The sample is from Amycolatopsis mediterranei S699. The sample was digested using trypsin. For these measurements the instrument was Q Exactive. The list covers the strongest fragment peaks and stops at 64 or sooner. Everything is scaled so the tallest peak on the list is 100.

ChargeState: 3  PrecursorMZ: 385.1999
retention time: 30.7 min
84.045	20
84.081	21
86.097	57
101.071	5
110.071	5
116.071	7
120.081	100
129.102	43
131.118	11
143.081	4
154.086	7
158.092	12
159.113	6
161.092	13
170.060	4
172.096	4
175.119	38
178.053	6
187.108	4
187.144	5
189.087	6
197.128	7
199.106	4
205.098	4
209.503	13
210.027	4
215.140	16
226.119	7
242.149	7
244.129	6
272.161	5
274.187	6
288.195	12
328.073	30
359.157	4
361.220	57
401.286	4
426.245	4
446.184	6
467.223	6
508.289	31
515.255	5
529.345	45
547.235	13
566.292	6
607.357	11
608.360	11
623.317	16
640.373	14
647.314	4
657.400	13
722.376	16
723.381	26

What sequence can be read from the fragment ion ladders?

Precursor m/z 385.1999, charge 3+, neutral mass 1152.578 Da.

y series | from C-terminus | start H2O + H+ (19.018):
y1 175.119: +156.101 = R
y2 274.187: +99.068 = V
y3 361.220: +87.033 = S
y4 508.289: +147.069 = F
y5 607.357: +99.068 = V
y6 722.376: +115.019 = D
Going from the last y ion to the whole peptide (MH+): 431.21 = a stretch that the mass alone does not identify

b ions, from the N-terminus, starting at a proton (1.007):
b2 189.087: +188.080 = a gap consistent with G + M, or S + T
b? 547.235: +358.148 = a stretch that the mass alone does not identify

The complement of y 722.376 lies 243.13 from b 189.087: a gap consistent with D + K, or R + S

So far the sequence reads (188.080 Da)(243.13 Da)DVFSVR, with masses in place of the unread parts.

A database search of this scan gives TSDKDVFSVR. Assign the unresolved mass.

The gap of 188.080 is TS, calculated 188.080.
The gap of 243.13 is DK, calculated 243.122.
Total: 1152.578 Da calculated, 1152.578 Da from the precursor.

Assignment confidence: very strong, 99%
Ions assigned:
120.081 immonium F
361.220 y3
175.119 y1
508.289 y4
84.081 immonium K-17
722.376 y6
547.235 b5
161.092 a2
158.092 y1-17
607.357 y5
274.187 y2
189.087 b2
359.157 int DKD